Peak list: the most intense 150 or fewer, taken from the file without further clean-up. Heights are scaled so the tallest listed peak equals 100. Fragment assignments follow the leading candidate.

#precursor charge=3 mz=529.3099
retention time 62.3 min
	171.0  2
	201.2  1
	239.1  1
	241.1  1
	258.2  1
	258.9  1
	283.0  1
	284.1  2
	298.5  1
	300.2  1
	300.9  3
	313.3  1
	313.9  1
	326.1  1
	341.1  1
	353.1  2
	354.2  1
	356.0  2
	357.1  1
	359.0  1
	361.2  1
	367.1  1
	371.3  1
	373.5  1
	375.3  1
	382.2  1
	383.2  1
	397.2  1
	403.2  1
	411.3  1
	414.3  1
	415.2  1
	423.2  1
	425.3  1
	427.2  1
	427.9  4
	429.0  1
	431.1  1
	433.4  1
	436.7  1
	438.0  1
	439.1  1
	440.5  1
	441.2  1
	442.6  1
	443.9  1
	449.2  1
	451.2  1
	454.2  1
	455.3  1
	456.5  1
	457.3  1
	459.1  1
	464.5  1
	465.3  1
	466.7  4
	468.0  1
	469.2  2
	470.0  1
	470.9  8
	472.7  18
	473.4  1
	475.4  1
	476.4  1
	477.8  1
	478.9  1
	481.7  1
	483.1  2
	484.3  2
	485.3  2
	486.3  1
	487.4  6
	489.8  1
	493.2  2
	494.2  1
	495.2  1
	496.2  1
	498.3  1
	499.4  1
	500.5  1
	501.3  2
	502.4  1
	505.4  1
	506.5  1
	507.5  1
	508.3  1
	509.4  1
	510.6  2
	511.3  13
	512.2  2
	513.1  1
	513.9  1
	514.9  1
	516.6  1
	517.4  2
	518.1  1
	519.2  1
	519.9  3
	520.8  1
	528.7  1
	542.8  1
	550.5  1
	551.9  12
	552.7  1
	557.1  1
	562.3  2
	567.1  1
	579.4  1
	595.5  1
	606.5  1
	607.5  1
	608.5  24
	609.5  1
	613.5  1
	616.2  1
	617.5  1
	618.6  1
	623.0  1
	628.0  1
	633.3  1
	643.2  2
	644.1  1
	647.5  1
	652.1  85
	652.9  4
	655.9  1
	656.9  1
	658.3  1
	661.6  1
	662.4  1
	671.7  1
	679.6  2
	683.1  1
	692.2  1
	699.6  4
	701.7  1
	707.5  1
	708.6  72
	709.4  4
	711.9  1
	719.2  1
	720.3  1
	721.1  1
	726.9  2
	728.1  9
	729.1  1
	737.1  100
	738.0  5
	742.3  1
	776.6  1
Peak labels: 284.1 -> b3; 472.7 -> y12 3+; 485.3 -> b9 2+; 551.9 -> y9 2+; 608.5 -> y10 2+; 652.1 -> y11 2+; 708.6 -> y12 2+; 728.1 -> y13-H2O 2+; 737.1 -> y13 2+
Proposed sequence: LGLSLESIRLEVEK (0.99)
Modifications: none
Chemical formula: C70H124N18O23
Monoisotopic mass: 1584.9087 Da
Precursor error: -0.5 ppm
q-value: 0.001

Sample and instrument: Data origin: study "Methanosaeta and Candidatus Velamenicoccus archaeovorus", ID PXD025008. Recorded for this sample: run type: fraction series; organism: Methanosaeta and Candidatus Velamenicoccus archaeovorus (enrichment culture); material: cells; medium: methanogenic medium with limonene as carbon source; extract: 10 000 S pellet (10kS cells); fraction: gel slice 01. Peptides were generated by digestion with trypsin. Spectra from LTQ Orbitrap Velos, fragmentation method CID. Fragment m/z values are accurate only to about 0.5.